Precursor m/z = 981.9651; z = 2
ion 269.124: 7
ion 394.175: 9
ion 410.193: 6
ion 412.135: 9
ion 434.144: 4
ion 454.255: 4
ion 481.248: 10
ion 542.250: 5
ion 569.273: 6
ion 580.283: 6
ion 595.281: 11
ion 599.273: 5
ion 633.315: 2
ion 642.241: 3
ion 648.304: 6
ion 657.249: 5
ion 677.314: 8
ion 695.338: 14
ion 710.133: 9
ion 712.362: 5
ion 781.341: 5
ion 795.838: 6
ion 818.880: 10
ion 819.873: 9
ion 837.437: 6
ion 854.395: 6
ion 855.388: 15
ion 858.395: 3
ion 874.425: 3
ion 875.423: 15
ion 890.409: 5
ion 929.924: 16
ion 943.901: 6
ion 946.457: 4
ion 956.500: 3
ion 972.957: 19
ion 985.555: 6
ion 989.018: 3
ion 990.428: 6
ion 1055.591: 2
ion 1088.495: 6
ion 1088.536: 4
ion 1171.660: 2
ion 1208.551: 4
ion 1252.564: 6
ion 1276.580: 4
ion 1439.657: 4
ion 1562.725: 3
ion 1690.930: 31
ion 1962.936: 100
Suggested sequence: ALAANGDVYVN(deam)DAFSAAHR
Estimated confidence: 0.85
PTMs: deamidation on N11 | Formula: C85H127N25O29 | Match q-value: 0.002 | Protein: Phosphoglycerate kinase (pgk, B8H4J9) | Position in protein: 133-151 | Organism: Caulobacter vibrioides | Measured neutral mass: 1961.916 Da
Labelled peaks: prec+ 1962.936, prec-H2O++ 972.957, b9+ 875.423, b8-NH3+ 695.338, b7-H2O+ 595.281, b6-NH3+ 481.248, y15++ 818.880, y16++ 854.395, b8+ 712.362, y4+ 454.255, y18++ 946.457, y10+ 1088.536, b16-H2O+ 1562.725, b9-NH3+ 858.395, y8+ 874.425, b10-H2O+ 956.500

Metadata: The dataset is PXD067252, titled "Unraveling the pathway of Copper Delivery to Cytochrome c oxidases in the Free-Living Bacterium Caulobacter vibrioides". The sample comes from Caulobacter vibrioides NA1000. Sample conditions: strain: NA1000; material: whole cells. Proteolysis was carried out with trypsin. Spectrometer: timsTOF Pro.